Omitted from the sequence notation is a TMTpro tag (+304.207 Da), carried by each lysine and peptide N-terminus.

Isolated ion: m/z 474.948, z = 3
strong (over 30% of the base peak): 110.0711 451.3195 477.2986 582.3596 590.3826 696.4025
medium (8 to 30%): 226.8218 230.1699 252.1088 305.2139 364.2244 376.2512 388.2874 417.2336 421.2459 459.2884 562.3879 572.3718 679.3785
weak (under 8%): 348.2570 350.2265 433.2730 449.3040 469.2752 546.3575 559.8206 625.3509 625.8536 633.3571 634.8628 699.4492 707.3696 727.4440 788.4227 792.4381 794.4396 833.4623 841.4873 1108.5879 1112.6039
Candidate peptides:
* ATLHNMK (fairly confident, 90%)
Modified residues: only the fixed ones
Formula: C50[13C]14H109N13[15N]4O16S
Calculated monoisotopic mass: 1421.8310 Da
Intensity explained: 85%
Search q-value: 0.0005
Measured neutral mass: 1421.822 Da
Residues the ladder does not order: none
Annotation: imm(H) at 110.0711, HN internal at 252.1088, tag ion at 305.2139, a1 at 348.2570, b4²⁺ at 364.2244, b1 at 376.2512, y4²⁺ at 417.2336, b5²⁺ at 421.2459, a2 at 449.3040, y1 at 451.3195, b2-H2O at 459.2884, prec-NH3³⁺ at 469.2752, b2 at 477.2986, a3 at 562.3879, b3-H2O at 572.3718, y2 at 582.3596, b3 at 590.3826, y3-NH3 at 679.3785, y3 at 696.4025, a4 at 699.4492, b4 at 727.4440, y4 at 833.4623, b5 at 841.4873

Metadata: The digest was prepared with trypsin. What were the spectra measured on? Orbitrap Fusion Lumos.